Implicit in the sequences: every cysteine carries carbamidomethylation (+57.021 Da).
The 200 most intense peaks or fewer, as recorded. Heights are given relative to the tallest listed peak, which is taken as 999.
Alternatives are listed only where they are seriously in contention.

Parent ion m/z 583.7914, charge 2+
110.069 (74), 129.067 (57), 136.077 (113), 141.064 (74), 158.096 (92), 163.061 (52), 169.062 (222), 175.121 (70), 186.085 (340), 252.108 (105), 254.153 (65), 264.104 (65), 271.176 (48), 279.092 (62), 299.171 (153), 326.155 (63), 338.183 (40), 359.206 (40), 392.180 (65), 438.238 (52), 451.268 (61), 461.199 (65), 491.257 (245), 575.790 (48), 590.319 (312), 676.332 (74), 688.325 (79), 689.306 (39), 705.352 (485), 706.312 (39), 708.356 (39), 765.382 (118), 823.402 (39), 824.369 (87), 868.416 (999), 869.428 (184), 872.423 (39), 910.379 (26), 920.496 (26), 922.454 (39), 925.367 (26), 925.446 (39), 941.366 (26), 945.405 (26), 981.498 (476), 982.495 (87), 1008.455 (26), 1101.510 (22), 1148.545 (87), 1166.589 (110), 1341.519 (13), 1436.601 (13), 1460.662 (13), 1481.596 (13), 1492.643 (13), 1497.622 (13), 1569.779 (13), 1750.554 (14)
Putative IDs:
1. GQIYDVTQSR, probability 99%
PTMs: none
Chemical formula: C49H79N15O18
Calculated mass: 1165.5728 Da
Error: -3.9 ppm
Share of listed intensity explained: 64%
Bond coverage: 6 of 9
Measured neutral mass: 1165.568 Da
Stretches of unproven order: G1-Q2, T7-S9
Ions assigned: 136.077 [imm Y], 169.062 [b2-NH3], 175.121 [y1], 186.085 [b2], 271.176 [a3], 299.171 [b3], 392.180 [IYD internal], 491.257 [y4], 590.319 [y5], 676.332 [b6], 688.325 [y6-NH3], 705.352 [y6], 868.416 [y7], 981.498 [y8], 982.495 [y8 isotope]

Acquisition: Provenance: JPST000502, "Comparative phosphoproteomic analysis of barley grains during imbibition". Sample conditions: organism: Hordeum vulgare; strain: Golden Promise; material: embryo; extract: phosphopeptide enrichment (HAMMOC, titania). Protein cleavage by trypsin. Instrument of acquisition: TripleTOF 5600.